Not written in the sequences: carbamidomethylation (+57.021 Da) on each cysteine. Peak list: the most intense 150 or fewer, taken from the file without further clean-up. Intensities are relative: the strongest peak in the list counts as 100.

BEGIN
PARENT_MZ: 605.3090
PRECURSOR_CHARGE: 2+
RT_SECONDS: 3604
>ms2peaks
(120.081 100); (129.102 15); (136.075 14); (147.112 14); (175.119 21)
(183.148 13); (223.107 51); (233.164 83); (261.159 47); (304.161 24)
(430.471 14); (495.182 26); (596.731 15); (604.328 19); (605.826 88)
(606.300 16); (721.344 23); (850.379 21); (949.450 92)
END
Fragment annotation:
mz,ion
175.119,y1
495.182,y3
721.344,y5
850.379,y6
949.450,y7
261.159,b2
233.164,a2
120.081,Imm-F
Peptide call: FIVEIICCR
Chance of being right: 99%
Mods: only the fixed ones
Molecular formula: C53H88N14O14S2
Monoisotopic mass: 1208.6046 Da
Intensity explained: 59%
Cleavages seen: 5 of 8
Protein: Endoplasmic reticulum-Golgi intermediate compartment protein 2 (ERGIC2, Q96RQ1)
Residues: 338-346
Species: Homo sapiens
Order taken from the database: F1-I2

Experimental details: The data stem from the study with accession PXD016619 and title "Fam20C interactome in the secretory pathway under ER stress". Organism of origin: Homo sapiens. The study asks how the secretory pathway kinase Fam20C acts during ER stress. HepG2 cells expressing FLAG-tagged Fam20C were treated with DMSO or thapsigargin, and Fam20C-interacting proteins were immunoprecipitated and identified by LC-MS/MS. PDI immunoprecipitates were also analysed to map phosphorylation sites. Sample conditions: strain: HepG2; material: cells; genotype: FLAG-tagged Fam20C overexpression; extract: anti-FLAG immunoprecipitation, in-gel digest. Digest: trypsin. Peptides were fragmented with HCD and the spectra were recorded on Q Exactive.